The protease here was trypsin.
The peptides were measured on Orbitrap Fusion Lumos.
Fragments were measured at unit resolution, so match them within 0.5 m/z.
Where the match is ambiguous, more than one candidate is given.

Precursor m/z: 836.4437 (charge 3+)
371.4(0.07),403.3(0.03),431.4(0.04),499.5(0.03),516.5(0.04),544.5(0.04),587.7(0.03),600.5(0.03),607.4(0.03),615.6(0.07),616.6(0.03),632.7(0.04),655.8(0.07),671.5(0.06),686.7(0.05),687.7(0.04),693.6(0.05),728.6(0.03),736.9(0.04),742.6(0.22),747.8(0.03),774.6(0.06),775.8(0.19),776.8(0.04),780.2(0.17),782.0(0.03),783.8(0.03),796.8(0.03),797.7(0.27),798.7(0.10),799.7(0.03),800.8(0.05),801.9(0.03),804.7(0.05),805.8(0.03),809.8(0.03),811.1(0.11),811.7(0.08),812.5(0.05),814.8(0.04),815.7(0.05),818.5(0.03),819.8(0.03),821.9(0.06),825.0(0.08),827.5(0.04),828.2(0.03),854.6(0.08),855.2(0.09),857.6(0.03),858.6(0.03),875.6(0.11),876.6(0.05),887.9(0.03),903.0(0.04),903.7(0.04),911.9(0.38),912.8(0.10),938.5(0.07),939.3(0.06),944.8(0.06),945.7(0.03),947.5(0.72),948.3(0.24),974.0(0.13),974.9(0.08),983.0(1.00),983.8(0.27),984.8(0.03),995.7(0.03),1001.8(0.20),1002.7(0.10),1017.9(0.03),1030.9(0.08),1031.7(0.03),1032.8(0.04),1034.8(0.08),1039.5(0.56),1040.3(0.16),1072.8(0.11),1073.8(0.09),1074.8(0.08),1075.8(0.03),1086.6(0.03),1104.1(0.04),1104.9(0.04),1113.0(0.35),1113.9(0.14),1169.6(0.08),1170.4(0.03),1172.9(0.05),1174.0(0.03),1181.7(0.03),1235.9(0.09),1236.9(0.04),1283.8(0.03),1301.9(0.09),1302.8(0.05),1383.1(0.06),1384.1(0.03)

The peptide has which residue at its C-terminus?
Lysine, written K.

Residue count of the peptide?
It has 25 residues.

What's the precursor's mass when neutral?
2506.309 Da = 3 × (m/z − 1.00728).

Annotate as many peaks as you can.
y15(2+): 775.8
y16(2+): 811.1
y17(2+): 854.6
y18(2+): 911.9
y19(2+): 947.5
y21(2+): 1039.5
y22(2+): 1113.0
y23(2+): 1169.6
y23(3+): 780.2

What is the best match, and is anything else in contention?
GLLFLAANSAGNDHALQHFGLAAAK 0.99

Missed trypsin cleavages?
No missed cleavages.

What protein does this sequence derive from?
Protein disulfide-isomerase (SELMODRAFT_142613, D8R0G0), residues 292 to 316.

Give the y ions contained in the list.
y15, y16, y17, y18, y19, y21, y22 and y23.

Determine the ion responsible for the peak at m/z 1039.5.
It is y21(2+) at m/z 1039.5: the last 21 residues (LAANSAGNDHALQHFGLAAAK), charge 2+.